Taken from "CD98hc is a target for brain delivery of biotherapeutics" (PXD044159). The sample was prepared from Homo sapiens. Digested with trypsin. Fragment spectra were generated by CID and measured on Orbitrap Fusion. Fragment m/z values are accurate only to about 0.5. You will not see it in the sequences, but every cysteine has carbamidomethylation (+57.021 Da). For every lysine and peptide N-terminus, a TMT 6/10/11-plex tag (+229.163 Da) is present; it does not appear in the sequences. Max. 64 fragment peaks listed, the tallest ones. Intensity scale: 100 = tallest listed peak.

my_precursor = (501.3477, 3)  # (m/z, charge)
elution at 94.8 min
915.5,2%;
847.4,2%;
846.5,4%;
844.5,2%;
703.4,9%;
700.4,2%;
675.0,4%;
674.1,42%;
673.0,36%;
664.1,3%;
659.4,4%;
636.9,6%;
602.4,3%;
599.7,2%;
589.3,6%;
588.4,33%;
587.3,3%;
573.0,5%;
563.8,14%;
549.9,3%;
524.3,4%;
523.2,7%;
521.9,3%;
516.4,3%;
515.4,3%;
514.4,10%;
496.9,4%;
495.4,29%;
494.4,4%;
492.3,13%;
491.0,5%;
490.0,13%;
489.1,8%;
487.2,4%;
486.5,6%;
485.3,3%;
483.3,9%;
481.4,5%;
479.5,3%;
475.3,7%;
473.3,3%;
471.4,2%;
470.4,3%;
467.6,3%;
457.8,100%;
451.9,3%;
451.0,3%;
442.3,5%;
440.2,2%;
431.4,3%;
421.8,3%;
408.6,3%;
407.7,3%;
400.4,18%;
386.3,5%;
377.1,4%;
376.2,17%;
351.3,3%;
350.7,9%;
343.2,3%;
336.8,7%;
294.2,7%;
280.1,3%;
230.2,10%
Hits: {"KVLDIVK": 0.70, "KLVLVDK": 0.15, "KVLDVIK": 0.10}
Neutral mass: 1501.021 Da
What each peak is, taking the likeliest candidate: 457.8 -> b4^2 | 588.4 -> y3 | 495.4 -> parent-H2O^3 | 400.4 -> b3^2 or y5-NH3^2 | 376.2 -> y1 | 563.8 -> b6^2 | 514.4 -> b5^2 | 703.4 -> y4 | 475.3 -> y2 | 589.3 -> y3 M+1 | 377.1 -> y1 M+1 | 587.3 -> b1 | 915.5 -> y6